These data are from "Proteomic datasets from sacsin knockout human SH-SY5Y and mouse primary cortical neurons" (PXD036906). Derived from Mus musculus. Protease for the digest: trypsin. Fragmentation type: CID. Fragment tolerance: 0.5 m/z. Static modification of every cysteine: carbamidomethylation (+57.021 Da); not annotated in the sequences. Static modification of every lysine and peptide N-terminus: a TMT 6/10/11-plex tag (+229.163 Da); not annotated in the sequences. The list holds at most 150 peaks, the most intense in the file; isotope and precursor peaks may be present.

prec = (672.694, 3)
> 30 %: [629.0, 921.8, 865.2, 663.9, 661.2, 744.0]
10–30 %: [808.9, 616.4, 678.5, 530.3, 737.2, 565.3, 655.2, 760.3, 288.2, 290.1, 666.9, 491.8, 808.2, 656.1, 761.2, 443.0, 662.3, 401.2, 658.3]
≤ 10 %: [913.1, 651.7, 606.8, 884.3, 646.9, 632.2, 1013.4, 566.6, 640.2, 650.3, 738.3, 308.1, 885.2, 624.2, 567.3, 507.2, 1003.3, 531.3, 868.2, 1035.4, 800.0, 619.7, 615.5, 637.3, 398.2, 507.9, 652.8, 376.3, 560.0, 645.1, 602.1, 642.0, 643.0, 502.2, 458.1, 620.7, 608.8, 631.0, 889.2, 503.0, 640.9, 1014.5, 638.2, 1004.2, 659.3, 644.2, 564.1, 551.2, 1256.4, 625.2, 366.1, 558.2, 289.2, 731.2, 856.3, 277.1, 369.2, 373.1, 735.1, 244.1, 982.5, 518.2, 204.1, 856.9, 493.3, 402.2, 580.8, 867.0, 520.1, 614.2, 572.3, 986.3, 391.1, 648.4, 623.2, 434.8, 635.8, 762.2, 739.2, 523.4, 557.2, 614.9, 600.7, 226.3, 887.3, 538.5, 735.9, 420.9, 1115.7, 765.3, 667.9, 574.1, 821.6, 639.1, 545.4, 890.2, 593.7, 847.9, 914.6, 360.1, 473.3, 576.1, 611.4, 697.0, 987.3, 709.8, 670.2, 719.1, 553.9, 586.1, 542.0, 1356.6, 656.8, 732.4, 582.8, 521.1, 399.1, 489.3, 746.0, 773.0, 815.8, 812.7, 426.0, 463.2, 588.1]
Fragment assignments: 288.2 y2, 401.2 y3, 530.3 y4, 661.2 y5, 760.3 y6, 502.2 y8++, 640.2 y10++, 398.2 b2, 624.2 b4, 737.2 b5, 443.0 b6++, 1013.4 b7, 629.0 b9++, 678.5 b10++, 744.0 b11++, 808.2 b12++, 865.2 b13++, 921.8 b14++, 666.9 parent-H2O+++, 399.1 b2 iso1, 402.2 y3 iso1, 531.3 y4 iso1, 625.2 b4 iso1, 662.3 y5 iso1, 738.3 b5 iso1, 1014.5 b7 iso1
Candidate: PAPEIFENEVMELLR
P(correct): 99%
Runners-up: none found
Share of listed intensity explained: 48%
Cleavages seen: 11 of 14
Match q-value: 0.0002
Protein's organism: Mus musculus